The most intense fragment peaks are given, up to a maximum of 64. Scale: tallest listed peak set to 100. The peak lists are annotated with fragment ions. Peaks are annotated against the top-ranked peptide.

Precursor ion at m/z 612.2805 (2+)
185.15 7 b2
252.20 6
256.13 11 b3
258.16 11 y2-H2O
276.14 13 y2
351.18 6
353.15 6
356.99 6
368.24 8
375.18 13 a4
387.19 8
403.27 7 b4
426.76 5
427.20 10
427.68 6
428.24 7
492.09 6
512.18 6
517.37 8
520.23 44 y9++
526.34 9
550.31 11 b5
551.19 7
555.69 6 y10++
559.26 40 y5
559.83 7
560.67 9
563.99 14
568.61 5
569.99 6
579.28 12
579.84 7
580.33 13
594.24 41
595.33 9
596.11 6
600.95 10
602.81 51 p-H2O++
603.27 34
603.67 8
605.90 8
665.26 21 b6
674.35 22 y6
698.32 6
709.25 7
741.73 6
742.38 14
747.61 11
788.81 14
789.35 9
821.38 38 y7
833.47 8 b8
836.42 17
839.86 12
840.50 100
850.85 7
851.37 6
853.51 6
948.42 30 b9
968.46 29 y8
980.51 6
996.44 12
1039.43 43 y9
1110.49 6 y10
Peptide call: LAAFM(+15.99)DPADEK
Certainty: 99%
Modified residues: oxidation on M5
Share of listed intensity explained: 44%
From protein: GH16 domain-containing protein (AB1Y20_003071, A0AB34JCJ9)
Position in protein: 309-319
Species: Prymnesium parvum
Residues the ladder does not order: P7-A8, E10-K11

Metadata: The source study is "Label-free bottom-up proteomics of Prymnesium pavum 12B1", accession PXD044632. The sample under study is from Prymnesium parvum. Sample details: strain: 12B1; material: lyophilized cell pellet; extract: tryptic peptides (urea/SDS lysate). Proteolysis was carried out with trypsin. Instrument used: Orbitrap Fusion. Fragmentation used: CID. Fragment tolerance: 0.5 m/z.